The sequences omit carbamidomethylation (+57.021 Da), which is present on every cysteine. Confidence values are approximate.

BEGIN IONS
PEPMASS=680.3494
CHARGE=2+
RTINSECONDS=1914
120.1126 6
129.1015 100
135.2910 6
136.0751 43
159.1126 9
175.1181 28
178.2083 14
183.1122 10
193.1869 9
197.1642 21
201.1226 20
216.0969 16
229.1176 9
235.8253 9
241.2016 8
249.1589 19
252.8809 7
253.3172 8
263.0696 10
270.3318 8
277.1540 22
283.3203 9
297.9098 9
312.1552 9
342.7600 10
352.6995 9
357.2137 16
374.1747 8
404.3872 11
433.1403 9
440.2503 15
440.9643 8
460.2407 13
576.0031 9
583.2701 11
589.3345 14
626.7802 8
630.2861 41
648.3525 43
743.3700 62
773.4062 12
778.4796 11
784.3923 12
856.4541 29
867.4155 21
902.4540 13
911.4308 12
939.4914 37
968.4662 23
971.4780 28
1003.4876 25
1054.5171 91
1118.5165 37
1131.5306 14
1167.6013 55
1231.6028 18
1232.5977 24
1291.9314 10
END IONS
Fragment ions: 175.1181 [y1 +R]; 630.2861 [y4 +YYE]; 743.3700 [y5 +I]; 856.4541 [y6 +I]; 1003.4876 [y7 +M[Oxidation]]; 1118.5165 [y8 +D]; 1231.6028 [y9 +L]; 357.2137 [b3 +KLD]; 939.4914 [y7-64]; 1054.5171 [y8-64]; 1167.6013 [y9-64]; 440.2503 [b4-64]; 648.3525 [p-64^2+]; 136.0751 [immonium Y]; 1232.5977 [y9 iso1]
Suggested sequence: KLDM[Oxidation]IIYYER (confidence 99%)
Modified residues: oxidation on M4
Molecular formula: C62H98N14O18S
Theoretical neutral mass: 1358.6904 Da
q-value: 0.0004
Neutral mass: 1358.684 Da
Further peaks fit a co-eluting peptide: EVYTGLNYGTDK (2+, m/z 680.32): 229.1176 [b2]; 583.2701 [y5]; 867.4155 [y8]; 968.4662 [y9]; 1131.5306 [y10]

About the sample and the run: Sample from Flavobacterium johnsoniae UW101. Sample details: strain: UW101; extract: SDS-PAGE gel bands, trypsin digest. Enzyme used for proteolysis: trypsin. Which instrument? Orbitrap Fusion Lumos.